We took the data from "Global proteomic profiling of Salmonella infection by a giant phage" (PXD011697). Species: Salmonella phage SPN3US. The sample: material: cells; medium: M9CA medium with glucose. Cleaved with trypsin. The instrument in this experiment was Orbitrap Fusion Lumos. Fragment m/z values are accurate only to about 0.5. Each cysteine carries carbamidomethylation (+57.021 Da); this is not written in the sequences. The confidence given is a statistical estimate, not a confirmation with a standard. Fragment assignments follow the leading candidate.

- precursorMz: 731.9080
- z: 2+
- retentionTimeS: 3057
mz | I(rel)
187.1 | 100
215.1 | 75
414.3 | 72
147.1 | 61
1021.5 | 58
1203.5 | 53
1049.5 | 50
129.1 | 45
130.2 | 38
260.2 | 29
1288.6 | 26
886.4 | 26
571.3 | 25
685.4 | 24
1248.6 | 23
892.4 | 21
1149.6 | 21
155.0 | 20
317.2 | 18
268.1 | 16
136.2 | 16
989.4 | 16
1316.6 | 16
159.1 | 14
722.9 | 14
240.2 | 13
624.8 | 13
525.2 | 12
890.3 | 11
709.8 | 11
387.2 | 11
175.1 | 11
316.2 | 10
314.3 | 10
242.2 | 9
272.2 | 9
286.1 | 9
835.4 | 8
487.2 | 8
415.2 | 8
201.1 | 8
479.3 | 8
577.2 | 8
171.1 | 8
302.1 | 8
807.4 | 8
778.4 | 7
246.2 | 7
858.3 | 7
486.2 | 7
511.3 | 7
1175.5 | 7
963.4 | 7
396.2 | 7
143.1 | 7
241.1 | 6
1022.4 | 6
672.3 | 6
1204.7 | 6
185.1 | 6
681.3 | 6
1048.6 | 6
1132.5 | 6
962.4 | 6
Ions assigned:
- 147.1: y1 +K
- 260.2: y2 +L
- 317.2: y3 +G
- 414.3: y4 +P
- 577.2: y5 +Y
- 892.4: y7 +PW(diox)
- 1048.6: y8 +R
- 1149.6: y9 +T
- 1248.6: y10 +V
- 624.8: y10^2
- 681.3: y11^2 +L
- 215.1: b2 +TL
- 314.3: b3 +V
- 415.2: b4 +T
- 571.3: b5 +R
- 886.4: b7 +PW(diox)
- 1049.5: b8 +Y
- 1203.5: b10 +PG
- 1316.6: b11 +L
- 129.1: y1-H2O
- 242.2: y2-H2O
- 396.2: y4-H2O
- 778.4: y6-NH3
- 1132.5: y9-NH3
- 672.3: y11-H2O^2
- 187.1: a2
- 286.1: a3
- 387.2: a4
- 1175.5: a10
- 1288.6: a11
- 525.2: b8^2 or y8^2
- 722.9: precursor-H2O^2
- 136.2: Imm-Y
- 1204.7: b10 M+1
Candidate sequences:
#1 TLVTRPW(diox)YPGLK (prob. 90%)
Modifications: dioxidation on W7
Molecular formula: C69H107N17O18
Theoretical neutral mass: 1461.7980 Da
Error: +2.4 ppm
Bond coverage: 10 of 11
Source protein: Uncharacterized protein (SPN3US_0199, G5DEU2)
Protein's organism: Salmonella phage